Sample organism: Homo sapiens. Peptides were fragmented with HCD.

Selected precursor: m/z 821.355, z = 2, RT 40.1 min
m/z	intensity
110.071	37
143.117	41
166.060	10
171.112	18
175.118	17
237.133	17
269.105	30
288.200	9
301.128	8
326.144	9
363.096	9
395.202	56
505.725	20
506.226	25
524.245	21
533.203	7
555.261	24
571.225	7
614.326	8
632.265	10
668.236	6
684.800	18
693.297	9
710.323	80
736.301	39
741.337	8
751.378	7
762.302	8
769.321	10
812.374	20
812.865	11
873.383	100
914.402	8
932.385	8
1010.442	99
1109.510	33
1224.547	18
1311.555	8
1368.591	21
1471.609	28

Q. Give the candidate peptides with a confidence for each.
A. IC[Carbamidomethyl]GSDVHYWEYGR
Chance of being right: 0.99

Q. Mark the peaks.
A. 110.07 imm(H); 175.12 y1; 237.13 VH internal; 301.13 HY internal; 395.20 y3; 505.73 y7^2; 506.23 y4-18; 524.25 y4; 533.20 b5; 555.26 y8^2; 632.27 b6; 684.80 y11^2; 693.30 y5-17; 710.32 y5; 769.32 b7; 873.38 y6; 932.39 b8; 1010.44 y7; 1109.51 y8; 1224.55 y9; 1311.56 y10; 1368.59 y11

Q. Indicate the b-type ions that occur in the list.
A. b5, b6, b7 and b8.